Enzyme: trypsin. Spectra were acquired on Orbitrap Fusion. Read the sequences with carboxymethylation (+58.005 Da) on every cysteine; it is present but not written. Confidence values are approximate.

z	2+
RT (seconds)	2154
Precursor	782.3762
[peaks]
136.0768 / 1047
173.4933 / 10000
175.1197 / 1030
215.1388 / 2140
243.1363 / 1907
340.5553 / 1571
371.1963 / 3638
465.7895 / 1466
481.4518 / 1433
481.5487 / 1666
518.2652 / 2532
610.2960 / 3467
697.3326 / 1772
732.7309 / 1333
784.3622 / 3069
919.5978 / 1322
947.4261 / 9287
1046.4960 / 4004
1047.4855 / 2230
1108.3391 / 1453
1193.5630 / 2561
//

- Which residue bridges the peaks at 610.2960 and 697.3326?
  Gap: 87.0366 | Match: serine (S) | Residue mass: 87.0320

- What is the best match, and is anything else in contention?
  IEQFVYSSPHDNK
Match confidence: secure, 99%

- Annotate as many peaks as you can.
  y5 (610.2960), y6 +S (697.3326), y7 +S (784.3622), y8 +Y (947.4261), y9 +V (1046.4960), y10 +F (1193.5630), b2 +IE (243.1363), b3 +Q (371.1963), b4 +F (518.2652), a2 (215.1388), immonium Y (136.0768)

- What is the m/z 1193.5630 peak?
  Identity of m/z 1193.5630: y10 - the last 10 residues (FVYSSPHDNK), charge 1+.

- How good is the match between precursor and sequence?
  Since the calculated m/z is 782.3755, the error works out to +0.8 ppm.

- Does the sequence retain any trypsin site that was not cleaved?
  No missed cleavages.

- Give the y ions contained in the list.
  y5, y6, y7, y8, y9 and y10.